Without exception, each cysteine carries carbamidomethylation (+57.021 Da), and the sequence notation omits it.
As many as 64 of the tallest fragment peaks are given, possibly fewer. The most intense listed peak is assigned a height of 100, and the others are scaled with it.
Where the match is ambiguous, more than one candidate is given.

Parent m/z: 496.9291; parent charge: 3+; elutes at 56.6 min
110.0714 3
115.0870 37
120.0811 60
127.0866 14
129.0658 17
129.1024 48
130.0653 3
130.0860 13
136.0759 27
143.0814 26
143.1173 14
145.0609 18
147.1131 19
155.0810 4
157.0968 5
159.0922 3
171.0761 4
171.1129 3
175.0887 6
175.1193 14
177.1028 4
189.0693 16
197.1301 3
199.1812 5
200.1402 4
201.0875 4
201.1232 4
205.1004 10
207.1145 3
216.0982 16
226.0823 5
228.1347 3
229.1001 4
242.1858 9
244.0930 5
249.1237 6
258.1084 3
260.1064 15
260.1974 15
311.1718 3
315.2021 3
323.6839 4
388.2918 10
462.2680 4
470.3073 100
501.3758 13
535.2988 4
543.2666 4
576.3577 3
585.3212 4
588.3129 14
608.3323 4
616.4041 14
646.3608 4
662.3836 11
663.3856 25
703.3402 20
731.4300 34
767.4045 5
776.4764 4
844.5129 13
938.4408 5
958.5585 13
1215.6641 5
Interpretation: AAMGAENIDDIKLK [confident]
Theoretical neutral mass: 1487.7654 Da
Share of listed intensity explained: 37%
Bonds covered: 10 of 13
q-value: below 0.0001
Protein match: Heat shock 70 kDa protein, mitochondrial (LOC101244620, A0A3Q7FBU5)
Residues: 613-626
Taxon: Solanum lycopersicum
Peaks accounted for: a2 at 115.0870, y1-H2O at 129.1024, y1-NH3 at 130.0860, b2 at 143.0814, y1 at 147.1131, y2-H2O at 242.1858, int GAE at 258.1084, int AMG at 260.1064, y2 at 260.1974, y3 at 388.2918, y4 at 501.3758, y9-H2O²⁺ at 535.2988, y11²⁺ at 608.3323, y5 at 616.4041, y6 at 731.4300, y7 at 844.5129, y8 at 958.5585, y11 at 1215.6641

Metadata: The sample is from Solanum lycopersicum. Proteomes of tomato Micro-Tom wild type and gh3 mutant stamens are compared. Stamens from 10 mm buds were sampled under normal conditions and after 5 days of heat stress. The design tests genotype and heat effects. Conditions of this sample: strain: Micro-Tom; material: stamens from 10 mm floral buds. Protein digestion was performed with trypsin. Data acquired on Q Exactive.